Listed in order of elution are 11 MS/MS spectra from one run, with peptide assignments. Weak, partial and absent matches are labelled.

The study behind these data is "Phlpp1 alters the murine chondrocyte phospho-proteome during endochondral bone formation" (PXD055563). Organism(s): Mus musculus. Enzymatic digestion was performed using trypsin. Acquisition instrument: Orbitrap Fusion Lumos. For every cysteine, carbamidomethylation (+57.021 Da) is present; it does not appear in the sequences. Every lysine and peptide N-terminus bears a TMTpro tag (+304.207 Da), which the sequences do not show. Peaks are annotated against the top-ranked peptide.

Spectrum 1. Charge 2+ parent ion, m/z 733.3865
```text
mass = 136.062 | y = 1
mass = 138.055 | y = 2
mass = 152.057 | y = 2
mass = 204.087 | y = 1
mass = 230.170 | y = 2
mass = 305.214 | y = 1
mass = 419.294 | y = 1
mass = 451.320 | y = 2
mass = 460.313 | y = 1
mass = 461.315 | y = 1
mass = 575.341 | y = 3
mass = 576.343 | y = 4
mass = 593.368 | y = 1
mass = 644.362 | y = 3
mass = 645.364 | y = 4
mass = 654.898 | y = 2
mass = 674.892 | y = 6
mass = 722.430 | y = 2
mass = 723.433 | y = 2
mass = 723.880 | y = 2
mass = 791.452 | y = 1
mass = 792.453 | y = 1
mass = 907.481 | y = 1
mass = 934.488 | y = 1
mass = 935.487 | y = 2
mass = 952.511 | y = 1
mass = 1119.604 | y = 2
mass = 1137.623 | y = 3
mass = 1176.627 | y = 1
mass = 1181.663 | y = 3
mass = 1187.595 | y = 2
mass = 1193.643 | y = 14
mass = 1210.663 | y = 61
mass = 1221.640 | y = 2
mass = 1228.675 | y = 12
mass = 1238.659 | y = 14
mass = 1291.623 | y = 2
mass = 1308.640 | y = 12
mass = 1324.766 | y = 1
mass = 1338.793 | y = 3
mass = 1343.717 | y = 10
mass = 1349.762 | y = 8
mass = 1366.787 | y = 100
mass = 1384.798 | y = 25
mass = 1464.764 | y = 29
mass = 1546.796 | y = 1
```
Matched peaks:
b3-98: 645.364
b2: 576.343
y5: 723.433
y1: 451.320
b1: 461.315
y6-98: 792.453
tag ion: 305.214
y7-98: 907.481
Candidate sequences:
- RDS[+79.9663]SGGAK [probable, 90%]
Error: +0.1 ppm
Bond coverage: 4 of 7
Residues whose order the peaks leave open: S4-A7

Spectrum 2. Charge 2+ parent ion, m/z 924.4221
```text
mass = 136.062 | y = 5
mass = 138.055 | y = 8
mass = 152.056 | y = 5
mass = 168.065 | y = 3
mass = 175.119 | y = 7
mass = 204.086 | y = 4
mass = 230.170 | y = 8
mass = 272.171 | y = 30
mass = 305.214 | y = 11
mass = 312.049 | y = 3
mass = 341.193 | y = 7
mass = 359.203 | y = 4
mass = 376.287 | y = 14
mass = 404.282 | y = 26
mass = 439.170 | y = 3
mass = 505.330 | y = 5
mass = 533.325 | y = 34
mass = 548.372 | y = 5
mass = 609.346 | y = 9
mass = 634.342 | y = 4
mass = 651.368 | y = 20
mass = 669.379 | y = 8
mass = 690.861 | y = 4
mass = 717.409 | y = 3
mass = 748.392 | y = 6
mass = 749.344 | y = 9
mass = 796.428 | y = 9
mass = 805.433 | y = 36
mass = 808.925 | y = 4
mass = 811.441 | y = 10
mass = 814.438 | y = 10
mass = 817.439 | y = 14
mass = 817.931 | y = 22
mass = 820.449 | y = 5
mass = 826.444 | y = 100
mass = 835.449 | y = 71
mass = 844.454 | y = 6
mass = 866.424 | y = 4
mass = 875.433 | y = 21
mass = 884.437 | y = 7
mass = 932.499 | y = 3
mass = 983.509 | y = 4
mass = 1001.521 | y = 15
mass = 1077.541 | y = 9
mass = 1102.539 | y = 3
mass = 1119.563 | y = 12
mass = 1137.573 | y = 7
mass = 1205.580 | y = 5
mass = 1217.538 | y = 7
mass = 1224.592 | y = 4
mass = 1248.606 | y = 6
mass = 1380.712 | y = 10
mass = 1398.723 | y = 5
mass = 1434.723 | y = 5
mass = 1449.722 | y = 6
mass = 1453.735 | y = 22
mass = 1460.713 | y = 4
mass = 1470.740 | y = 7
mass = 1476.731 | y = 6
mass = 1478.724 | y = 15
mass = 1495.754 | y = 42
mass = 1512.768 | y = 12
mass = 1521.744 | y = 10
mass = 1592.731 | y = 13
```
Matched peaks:
b2: 533.325
y2: 272.171
b1: 404.282
p-98^2: 875.433
y6-98: 651.368
b7-98: 1001.521
a1: 376.287
tag ion: 305.214
y6: 749.344
y1: 175.119
y11-98: 1217.538
y3-98: 341.193
a2: 505.330
b4: 717.409
b6: 932.499
y3: 439.170
Candidate sequences:
- VEPSSQS[+79.9663]PGRS[+79.9663]PR [secure, 98%]
Error: -0.2 ppm
Bond coverage: 8 of 12
Residues whose order the peaks leave open: P3-S4, S5-Q6, P8-R10

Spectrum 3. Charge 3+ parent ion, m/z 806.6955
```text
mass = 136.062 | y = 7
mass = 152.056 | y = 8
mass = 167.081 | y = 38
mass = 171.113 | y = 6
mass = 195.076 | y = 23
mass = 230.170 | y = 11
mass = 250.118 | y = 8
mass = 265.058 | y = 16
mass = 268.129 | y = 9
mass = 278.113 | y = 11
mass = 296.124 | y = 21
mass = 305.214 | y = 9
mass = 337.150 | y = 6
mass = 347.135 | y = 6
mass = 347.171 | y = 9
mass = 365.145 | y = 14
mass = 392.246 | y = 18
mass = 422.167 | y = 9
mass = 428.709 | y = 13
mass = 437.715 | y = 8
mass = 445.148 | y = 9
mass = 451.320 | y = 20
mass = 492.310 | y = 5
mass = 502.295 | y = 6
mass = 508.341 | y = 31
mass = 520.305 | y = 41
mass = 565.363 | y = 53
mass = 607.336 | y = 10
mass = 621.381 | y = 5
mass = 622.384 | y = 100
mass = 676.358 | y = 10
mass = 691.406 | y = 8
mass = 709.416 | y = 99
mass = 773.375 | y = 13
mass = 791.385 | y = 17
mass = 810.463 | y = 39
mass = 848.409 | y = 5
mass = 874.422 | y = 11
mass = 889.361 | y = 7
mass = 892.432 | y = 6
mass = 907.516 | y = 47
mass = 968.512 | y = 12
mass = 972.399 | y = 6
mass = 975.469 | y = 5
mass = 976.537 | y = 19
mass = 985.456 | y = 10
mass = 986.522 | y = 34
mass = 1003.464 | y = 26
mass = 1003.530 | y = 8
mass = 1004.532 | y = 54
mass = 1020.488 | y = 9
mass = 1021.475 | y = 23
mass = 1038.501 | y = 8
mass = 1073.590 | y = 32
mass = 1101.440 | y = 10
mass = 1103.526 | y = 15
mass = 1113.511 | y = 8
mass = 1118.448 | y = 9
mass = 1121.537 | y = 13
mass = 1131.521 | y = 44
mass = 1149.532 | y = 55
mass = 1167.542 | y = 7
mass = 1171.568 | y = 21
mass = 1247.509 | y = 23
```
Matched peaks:
y4: 622.384
y5: 709.416
b8-98: 1149.532
y3: 565.363
y7: 907.516
b2: 520.305
y6: 810.463
y9-98: 1073.590
y2: 508.341
b7-98: 1021.475
b8: 1247.509
y9: 1171.568
y1: 451.320
y8-98: 976.537
b1: 392.246
b5-98: 791.385
int. PS[+79.9663]: 265.058
b4-98: 676.358
b7-18: 1101.440
b3: 607.336
tag ion: 305.214
y5-18: 691.406
b5: 889.361
b6-98: 892.432
b2-18: 502.295
b6-18: 972.399
a2: 492.310
Candidate sequences:
- SQSS[+79.9663]DTEQPS[+79.9663]PTSGGGK [probable, 95%]
Error: +0.0 ppm
Bond coverage: 12 of 16
Residues whose order the peaks leave open: S4-D5, T6-Q8, P9-S10

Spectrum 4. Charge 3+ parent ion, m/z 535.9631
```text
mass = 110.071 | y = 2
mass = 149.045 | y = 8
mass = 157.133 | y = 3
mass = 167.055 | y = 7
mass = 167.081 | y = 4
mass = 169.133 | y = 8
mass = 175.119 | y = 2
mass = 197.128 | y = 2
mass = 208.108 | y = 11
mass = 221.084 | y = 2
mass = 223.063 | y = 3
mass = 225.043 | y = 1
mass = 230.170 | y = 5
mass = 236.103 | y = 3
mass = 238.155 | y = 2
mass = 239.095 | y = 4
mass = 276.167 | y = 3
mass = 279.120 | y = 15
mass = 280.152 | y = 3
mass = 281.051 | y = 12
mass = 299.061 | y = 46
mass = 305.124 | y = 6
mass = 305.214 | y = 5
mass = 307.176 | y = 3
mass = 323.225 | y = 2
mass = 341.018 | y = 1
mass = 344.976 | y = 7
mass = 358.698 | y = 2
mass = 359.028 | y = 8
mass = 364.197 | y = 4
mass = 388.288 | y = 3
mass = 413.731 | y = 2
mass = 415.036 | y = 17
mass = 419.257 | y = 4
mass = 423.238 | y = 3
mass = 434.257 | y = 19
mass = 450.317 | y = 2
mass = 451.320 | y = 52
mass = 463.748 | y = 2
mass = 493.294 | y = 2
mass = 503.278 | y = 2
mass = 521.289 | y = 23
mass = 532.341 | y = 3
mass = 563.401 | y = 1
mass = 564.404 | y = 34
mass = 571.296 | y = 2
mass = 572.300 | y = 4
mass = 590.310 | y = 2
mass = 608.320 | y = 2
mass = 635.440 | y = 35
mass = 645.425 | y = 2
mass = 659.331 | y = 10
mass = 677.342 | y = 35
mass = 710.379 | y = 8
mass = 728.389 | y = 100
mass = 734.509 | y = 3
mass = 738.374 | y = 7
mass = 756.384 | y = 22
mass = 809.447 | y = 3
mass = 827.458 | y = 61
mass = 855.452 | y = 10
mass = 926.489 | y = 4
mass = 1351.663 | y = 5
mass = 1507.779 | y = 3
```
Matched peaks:
y1: 451.320
y3: 635.440
b4-98: 677.342
y2: 564.404
b2: 521.289
b1: 434.257
tag ion: 305.214
y4: 734.509
b3-18: 590.310
b3: 608.320
a2: 493.294
b2-18: 503.278
Candidate sequences:
- ESSS[+79.9663]PVALK [secure, 98%]
Error: +0.2 ppm
Bond coverage: 7 of 8
Residues whose order the peaks leave open: S4-P5

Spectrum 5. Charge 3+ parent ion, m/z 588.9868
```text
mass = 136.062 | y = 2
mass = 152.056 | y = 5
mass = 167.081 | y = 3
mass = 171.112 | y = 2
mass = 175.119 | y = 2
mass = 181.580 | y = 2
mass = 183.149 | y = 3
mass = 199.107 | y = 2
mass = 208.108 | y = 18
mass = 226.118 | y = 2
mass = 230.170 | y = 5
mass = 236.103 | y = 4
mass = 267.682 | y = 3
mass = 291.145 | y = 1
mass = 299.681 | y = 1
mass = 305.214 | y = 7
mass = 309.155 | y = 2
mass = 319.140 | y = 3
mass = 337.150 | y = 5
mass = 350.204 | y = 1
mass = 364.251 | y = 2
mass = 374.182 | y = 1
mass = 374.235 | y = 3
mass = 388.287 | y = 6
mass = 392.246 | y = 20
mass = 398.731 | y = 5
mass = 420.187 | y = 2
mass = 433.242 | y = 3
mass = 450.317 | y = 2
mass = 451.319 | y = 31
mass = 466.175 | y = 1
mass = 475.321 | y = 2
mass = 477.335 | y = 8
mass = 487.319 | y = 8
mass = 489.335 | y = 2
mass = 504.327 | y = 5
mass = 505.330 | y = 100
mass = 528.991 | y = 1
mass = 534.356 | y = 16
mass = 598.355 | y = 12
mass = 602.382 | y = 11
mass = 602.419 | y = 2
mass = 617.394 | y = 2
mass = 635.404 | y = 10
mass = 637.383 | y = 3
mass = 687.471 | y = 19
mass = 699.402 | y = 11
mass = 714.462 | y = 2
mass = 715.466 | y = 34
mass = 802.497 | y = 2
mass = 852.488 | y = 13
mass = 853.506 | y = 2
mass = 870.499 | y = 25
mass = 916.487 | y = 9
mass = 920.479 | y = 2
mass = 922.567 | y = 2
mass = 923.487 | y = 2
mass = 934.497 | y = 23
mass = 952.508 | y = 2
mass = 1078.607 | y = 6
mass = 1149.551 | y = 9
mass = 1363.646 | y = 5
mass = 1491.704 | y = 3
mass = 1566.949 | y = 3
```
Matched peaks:
b2: 505.330
b4: 715.466
y1: 451.319
b1: 392.246
a4: 687.471
y2-64: 534.356
y2: 598.355
y3: 699.402
b3: 602.382
y3-64: 635.404
b2-18: 487.319
a2: 477.335
tag ion: 305.214
y4^2: 398.731
y5-98^2: 433.242
y2-64^2: 267.682
b5: 802.497
int. PT: 199.107
a1: 364.251
int. PT-28: 171.112
y6-98: 952.508
y3^2: 350.204
y2^2: 299.681
Candidate sequences:
- SLPLSS[+79.9663]PTM[+15.9949]K [secure, 99%]
Error: -0.2 ppm
Bond coverage: 9 of 9
Residues whose order the peaks leave open: none

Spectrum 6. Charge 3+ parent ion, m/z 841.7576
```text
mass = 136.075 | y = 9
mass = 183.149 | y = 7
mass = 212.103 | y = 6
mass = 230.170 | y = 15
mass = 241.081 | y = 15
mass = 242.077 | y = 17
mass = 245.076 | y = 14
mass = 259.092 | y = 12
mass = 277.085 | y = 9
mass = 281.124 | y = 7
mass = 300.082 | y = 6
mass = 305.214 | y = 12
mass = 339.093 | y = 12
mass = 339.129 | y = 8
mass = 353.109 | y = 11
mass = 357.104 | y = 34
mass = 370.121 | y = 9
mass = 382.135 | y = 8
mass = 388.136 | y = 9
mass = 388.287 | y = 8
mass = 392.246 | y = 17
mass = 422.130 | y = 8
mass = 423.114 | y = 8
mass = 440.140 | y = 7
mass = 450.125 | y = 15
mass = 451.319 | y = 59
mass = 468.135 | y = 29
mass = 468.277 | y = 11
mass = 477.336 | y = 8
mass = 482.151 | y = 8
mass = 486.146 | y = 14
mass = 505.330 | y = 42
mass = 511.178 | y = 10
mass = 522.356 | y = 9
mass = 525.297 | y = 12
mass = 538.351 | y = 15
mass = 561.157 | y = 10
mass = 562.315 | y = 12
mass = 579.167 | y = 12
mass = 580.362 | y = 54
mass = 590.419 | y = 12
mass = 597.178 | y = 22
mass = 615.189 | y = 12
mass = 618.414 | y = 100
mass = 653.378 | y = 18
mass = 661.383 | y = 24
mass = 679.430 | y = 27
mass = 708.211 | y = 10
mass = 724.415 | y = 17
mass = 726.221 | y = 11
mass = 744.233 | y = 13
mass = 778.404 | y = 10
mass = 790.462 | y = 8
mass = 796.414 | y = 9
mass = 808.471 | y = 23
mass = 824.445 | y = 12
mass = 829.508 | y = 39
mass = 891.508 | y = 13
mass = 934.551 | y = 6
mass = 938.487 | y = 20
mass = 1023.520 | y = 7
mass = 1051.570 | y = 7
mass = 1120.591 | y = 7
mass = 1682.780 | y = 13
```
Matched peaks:
b3: 618.414
y1: 451.319
y2: 580.362
b2: 505.330
b5: 829.508
y3: 679.430
y4: 808.471
y5-17: 938.487
b1: 392.246
int. DE: 245.076
y5-64: 891.508
a3: 590.419
tag ion: 305.214
int. M[+15.9949]E: 277.085
a2: 477.336
y4-18: 790.462
y6-17: 1051.570
int. PN: 212.103
Candidate sequences:
- SLLPNSS[+79.9663]QDELM[+15.9949]EVEK [uncertain, 60%]
- SLLPNS[+79.9663]SQDELM[+15.9949]EVEK [uncertain, 40%]
The peaks do not settle the modification site.

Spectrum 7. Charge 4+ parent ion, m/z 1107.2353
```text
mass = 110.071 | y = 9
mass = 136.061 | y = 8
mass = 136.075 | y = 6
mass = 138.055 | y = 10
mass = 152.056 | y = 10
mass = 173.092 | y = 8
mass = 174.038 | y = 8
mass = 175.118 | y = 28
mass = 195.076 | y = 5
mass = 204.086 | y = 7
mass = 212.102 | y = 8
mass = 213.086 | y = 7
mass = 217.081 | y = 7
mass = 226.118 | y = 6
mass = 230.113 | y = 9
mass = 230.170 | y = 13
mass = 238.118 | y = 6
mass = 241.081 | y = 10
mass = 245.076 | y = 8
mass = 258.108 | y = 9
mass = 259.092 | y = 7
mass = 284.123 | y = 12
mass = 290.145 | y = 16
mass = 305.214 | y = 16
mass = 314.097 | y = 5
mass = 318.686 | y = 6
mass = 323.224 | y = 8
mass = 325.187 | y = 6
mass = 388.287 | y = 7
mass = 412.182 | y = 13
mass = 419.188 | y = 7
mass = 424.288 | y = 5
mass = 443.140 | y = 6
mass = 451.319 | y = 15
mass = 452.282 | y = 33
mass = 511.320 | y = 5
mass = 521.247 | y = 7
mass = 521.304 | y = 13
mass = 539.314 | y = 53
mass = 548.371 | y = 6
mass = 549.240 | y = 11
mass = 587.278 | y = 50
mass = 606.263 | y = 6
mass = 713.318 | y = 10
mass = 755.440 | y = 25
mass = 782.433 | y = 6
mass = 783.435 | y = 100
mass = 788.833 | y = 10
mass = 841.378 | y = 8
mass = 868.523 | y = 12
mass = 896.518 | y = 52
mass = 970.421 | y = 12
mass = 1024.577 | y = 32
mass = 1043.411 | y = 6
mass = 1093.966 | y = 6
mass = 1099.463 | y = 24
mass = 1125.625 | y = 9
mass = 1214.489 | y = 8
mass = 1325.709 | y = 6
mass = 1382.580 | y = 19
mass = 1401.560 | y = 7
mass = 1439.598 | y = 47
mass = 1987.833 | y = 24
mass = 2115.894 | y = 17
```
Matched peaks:
b4: 783.435
b2: 539.314
b5: 896.518
y5: 587.278
y14-98: 1439.598
b1: 452.282
b6: 1024.577
y1: 175.118
a4: 755.440
y37^2: 1987.833
y10-98: 1099.463
y13-98: 1382.580
y21-98: 2115.894
tag ion: 305.214
y2: 290.145
b2-18: 521.304
int. PADQ: 412.182
y9-98: 970.421
a5: 868.523
int. PAD: 284.123
int. PADQH: 549.240
y7-98: 713.318
y15-98^2: 788.833
int. EE-18: 241.081
immonium H: 110.071
int. QE: 258.108
b7: 1125.625
int. QT: 230.113
int. QT-18: 212.102
int. TA: 173.092
y11-98: 1214.489
y8-98: 841.378
int. ED: 245.076
int. DT: 217.081
y3: 419.188
int. EE: 259.092
int. GAP: 226.118
y22-98^2: 1093.966
int. PADQHG: 606.263
b9: 1325.709
y19^2: 1043.411
a1: 424.288
a2: 511.320
Candidate sequences:
- FSPFLQTAEDDTQEEVAGAPADQHGPADEEQGS[+79.9663]PAEDR [secure, 99%]
Error: -0.8 ppm
Bond coverage: 12 of 37
Residues whose order the peaks leave open: P3-F4, A8-E9, D10-A19, P20-S33, P34-A35

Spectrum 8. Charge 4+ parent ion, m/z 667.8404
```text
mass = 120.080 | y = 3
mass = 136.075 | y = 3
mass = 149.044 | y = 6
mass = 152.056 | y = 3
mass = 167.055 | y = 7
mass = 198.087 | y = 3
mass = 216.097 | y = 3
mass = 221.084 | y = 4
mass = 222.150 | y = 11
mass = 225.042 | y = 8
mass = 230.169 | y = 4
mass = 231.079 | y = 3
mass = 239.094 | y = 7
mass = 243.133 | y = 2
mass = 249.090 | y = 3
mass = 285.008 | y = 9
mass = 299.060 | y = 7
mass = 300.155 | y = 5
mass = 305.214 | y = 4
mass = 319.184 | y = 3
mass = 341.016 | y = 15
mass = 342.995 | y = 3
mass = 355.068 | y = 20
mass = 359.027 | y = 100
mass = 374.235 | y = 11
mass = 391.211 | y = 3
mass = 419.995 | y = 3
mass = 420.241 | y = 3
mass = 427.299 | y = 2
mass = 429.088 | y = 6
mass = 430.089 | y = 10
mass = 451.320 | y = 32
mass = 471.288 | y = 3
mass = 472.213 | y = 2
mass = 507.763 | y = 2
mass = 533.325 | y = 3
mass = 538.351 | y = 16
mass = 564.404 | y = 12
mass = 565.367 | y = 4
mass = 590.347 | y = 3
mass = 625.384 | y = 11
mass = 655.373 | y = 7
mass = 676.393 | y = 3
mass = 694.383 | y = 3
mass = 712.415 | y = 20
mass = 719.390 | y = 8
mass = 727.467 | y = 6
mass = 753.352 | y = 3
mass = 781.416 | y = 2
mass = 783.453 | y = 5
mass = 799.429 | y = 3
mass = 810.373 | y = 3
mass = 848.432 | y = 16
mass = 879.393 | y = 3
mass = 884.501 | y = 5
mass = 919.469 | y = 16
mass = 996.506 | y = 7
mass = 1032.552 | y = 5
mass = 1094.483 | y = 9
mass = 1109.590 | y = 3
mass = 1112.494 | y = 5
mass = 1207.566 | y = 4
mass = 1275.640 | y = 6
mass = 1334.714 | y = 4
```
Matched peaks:
y1: 451.320
y4: 712.415
y2: 538.351
y3: 625.384
b8-18: 1094.483
b4-98: 655.373
b8: 1112.494
y6: 884.501
y5: 783.453
int. LEG: 300.155
b9-18: 1207.566
tag ion: 305.214
b6-98: 799.429
b6-18: 879.393
b2-98: 471.288
b5: 810.373
b4: 753.352
y7-17^2: 507.763
b1: 472.213
Candidate sequences:
- S[+79.9663]PPSGSQSLLEGIM[+15.9949]TASSSK [secure, 98%]
Error: +0.1 ppm
Bond coverage: 10 of 19
Residues whose order the peaks leave open: P2-S4, S6-S8, L9-M14
Another precursor seems to contribute: DLGEEALNEYLK, charge 3, m/z 668.04; its peaks: b2 533.325, y2 564.404, b3 590.347, b4 719.390, y3 727.467, b5 848.432, b6 919.469, b7 1032.552, b9 1275.640

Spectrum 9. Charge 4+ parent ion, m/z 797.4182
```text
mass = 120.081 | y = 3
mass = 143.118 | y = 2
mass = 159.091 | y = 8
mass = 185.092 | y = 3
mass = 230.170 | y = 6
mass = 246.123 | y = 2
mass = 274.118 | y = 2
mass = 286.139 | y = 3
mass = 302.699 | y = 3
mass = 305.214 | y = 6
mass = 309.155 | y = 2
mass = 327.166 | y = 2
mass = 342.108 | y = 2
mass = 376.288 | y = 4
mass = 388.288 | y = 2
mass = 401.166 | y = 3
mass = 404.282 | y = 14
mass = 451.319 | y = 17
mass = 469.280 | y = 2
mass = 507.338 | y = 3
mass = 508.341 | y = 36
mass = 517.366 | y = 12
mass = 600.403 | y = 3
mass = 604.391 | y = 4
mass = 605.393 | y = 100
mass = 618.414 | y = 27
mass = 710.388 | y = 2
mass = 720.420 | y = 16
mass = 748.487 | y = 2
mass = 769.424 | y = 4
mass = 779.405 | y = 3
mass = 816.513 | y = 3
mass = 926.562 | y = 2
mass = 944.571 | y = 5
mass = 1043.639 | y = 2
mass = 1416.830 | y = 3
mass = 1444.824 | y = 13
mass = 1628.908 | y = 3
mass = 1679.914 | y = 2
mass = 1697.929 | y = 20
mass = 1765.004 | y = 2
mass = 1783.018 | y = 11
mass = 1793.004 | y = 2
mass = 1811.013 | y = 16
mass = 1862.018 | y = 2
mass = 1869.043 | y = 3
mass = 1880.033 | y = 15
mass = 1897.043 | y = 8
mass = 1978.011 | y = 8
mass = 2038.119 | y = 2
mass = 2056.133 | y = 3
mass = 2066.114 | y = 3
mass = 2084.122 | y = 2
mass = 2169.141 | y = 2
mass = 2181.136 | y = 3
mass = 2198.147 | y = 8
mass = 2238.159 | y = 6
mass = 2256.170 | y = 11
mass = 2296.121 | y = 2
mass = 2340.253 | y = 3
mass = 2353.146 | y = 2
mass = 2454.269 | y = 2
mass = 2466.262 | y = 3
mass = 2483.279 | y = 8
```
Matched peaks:
y3: 605.393
y2: 508.341
b3: 618.414
b13-98: 1697.929
y1: 451.319
b14-98: 1811.013
y4: 720.420
b1: 404.282
b10: 1444.824
b2: 517.366
b18-98: 2256.170
immonium W: 159.091
b15-18: 1978.011
tag ion: 305.214
b6: 944.571
a1: 376.288
a10: 1416.830
int. PS: 185.092
b12: 1628.908
b3-18: 600.403
int. DGLD: 401.166
b5: 816.513
int. DGL: 286.139
b16-98: 2084.122
int. PTQ: 327.166
b6-18: 926.562
int. PTQ-18: 309.155
int. SW: 274.118
int. SW-28: 246.123
y18-18: 2353.146
b7: 1043.639
Candidate sequences:
- VLTPTQVMNRPSS[+79.9663]ISWDGLDPGK [favoured, 75%]
- VLTPTQVMNRPSSIS[+79.9663]WDGLDPGK [outside chance, 15%]
- VLTPTQVMNRPS[+79.9663]SISWDGLDPGK [outside chance, 5%]
The peaks do not settle the modification site.

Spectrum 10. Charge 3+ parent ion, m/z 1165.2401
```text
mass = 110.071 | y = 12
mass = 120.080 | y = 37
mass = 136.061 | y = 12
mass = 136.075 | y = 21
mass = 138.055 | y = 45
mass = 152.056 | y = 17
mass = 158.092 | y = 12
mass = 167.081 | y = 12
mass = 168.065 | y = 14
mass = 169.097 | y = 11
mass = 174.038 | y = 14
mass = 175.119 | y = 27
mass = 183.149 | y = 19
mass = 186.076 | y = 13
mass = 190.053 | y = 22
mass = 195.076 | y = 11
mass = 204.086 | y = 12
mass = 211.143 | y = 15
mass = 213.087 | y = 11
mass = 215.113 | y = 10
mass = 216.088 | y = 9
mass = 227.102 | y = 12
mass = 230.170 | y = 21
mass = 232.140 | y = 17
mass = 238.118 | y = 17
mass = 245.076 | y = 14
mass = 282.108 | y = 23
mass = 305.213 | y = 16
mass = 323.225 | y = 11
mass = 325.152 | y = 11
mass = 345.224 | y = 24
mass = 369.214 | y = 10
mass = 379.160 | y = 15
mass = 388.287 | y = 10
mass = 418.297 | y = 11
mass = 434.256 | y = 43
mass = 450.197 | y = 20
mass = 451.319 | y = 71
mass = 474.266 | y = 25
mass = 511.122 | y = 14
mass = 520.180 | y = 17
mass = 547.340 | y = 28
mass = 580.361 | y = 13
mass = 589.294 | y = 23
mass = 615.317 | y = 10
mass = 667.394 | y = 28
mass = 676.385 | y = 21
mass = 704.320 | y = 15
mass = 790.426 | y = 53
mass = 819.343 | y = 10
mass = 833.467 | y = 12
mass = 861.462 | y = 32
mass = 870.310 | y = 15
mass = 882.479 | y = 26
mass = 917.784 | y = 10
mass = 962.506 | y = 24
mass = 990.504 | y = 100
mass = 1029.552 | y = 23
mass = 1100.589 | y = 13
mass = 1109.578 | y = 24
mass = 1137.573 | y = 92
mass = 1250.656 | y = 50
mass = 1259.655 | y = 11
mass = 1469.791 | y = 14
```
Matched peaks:
b6: 990.504
b7: 1137.573
y1: 451.319
b4: 790.426
b8: 1250.656
b1: 434.256
immonium F: 120.080
b5: 861.462
y3: 667.394
b2: 547.340
y5: 882.479
a7: 1109.578
a6: 962.506
y6: 1029.552
b3: 676.385
int. FSQS: 450.197
int. IP-28: 183.149
tag ion: 305.213
int. IP: 211.143
int. MPDS[+79.9663]: 511.122
y2: 580.361
y7: 1100.589
a5: 833.467
int. PA: 169.097
int. PD: 213.087
int. APLS: 369.214
Candidate sequences:
- ELENAEFIPMPDS[+79.9663]PAPLSAAFSQSEK [favoured, 70%]
- ELENAEFIPMPDSPAPLS[+79.9663]AAFSQSEK [outside chance, 25%]
The peaks do not settle the modification site.

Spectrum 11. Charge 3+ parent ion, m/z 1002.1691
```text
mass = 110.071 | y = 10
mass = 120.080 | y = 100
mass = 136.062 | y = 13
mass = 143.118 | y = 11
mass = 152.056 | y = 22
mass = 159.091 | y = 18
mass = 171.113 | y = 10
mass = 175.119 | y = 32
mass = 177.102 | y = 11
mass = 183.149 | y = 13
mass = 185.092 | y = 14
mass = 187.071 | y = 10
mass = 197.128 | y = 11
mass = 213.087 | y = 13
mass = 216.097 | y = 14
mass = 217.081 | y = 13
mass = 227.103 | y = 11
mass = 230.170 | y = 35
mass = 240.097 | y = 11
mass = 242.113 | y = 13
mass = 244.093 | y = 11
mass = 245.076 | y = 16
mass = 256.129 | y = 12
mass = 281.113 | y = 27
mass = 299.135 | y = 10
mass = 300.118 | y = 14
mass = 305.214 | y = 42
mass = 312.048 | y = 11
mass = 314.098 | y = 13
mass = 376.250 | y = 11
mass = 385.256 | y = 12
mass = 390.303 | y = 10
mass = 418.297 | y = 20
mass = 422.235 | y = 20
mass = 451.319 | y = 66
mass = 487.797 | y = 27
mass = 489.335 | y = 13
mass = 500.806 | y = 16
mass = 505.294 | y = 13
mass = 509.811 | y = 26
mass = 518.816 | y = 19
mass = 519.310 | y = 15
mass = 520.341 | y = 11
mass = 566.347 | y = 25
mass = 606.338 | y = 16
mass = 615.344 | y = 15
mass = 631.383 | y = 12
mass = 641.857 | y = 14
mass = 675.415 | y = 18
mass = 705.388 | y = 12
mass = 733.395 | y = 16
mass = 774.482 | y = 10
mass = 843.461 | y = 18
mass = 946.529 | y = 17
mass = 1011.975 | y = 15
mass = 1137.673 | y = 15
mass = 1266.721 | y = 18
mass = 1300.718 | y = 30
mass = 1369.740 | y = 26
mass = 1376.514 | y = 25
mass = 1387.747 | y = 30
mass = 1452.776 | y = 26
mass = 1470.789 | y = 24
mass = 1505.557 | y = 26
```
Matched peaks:
immonium F: 120.080
tag ion: 305.214
y1: 175.119
y9-98^2: 509.811
b1: 418.297
immonium W: 159.091
b3: 675.415
b6: 946.529
b2: 489.335
y3: 385.256
b4: 774.482
a1: 390.303
Candidate sequences:
- LAWVGDVFTTT[+79.9663]PTDPRPLTS[+79.9663]PLR [outside chance, 25%]
- LAWVGDVFTTTPT[+79.9663]DPRPLTS[+79.9663]PLR [outside chance, 15%]
- LAWVGDVFT[+79.9663]TTPTDPRPLTS[+79.9663]PLR [outside chance, 10%]
- LAWVGDVFTT[+79.9663]TPTDPRPLTS[+79.9663]PLR [outside chance, 10%]
- other [uncertain, 40%]
The peaks do not settle the modification site.